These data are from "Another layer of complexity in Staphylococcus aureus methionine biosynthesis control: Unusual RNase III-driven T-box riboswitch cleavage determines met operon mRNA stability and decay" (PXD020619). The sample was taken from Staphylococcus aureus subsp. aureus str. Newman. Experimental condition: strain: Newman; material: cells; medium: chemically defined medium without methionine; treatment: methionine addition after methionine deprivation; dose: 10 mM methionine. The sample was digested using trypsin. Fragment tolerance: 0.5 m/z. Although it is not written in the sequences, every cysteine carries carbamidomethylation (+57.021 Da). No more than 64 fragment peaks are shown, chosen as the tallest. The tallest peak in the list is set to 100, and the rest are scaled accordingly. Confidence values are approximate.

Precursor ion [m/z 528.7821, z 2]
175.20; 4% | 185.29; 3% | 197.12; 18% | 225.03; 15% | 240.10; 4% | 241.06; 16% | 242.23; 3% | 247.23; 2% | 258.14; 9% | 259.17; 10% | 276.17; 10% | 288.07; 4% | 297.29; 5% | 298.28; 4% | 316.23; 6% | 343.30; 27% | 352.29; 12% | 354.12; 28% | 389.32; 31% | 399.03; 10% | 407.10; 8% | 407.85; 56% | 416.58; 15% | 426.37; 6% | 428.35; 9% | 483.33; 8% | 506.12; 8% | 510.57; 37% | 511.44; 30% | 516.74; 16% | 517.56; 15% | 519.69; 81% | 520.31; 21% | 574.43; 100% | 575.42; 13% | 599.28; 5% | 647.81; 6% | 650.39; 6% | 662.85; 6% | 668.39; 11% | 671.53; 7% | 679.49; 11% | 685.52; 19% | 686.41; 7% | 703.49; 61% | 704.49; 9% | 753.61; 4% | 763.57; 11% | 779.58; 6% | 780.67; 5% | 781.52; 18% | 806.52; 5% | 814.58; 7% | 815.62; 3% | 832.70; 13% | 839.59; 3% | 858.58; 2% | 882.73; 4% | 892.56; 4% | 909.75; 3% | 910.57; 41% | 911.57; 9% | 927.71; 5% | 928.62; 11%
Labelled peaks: 276.17 -> y(2) +EK | 389.32 -> y(3) +L | 574.43 -> y(5) +GK | 703.49 -> y(6) +E | 352.29 -> y(6) 2+ | 354.12 -> b(3) +(-17.03)-QLE | 483.33 -> b(4) +E | 668.39 -> b(6) +GK | 781.52 -> b(7) +L | 910.57 -> b(8) +E | 258.14 -> y(2)-H2O | 343.30 -> y(6)-H2O 2+ | 814.58 -> y(7)-H2O | 407.85 -> y(7)-H2O 2+ | 928.62 -> y(8)-NH3 | 650.39 -> b(6)-H2O | 763.57 -> b(7)-H2O | 892.56 -> b(8)-H2O | 197.12 -> a(2) | 259.17 -> y(2)-NH3 or y(4) 2+ | 519.69 -> parent-H2O 2+ | 575.42 -> y(5) iso1 | 704.49 -> y(6) iso1 | 815.62 -> y(7)-H2O iso1 | 911.57 -> b(8) iso1
Putative IDs:
  (-17.03)-QLEEGKLEK (almost certain)
Calculated monoisotopic mass: 1055.5499 Da; Precursor mass error: -0.2 ppm; Source protein: ATP-dependent protease ATPase subunit HslU (hslU, A6QGF4); Protein positions: 190-198; Protein's organism: Staphylococcus aureus; Residues the ladder does not order: Q1-E3, G5-K6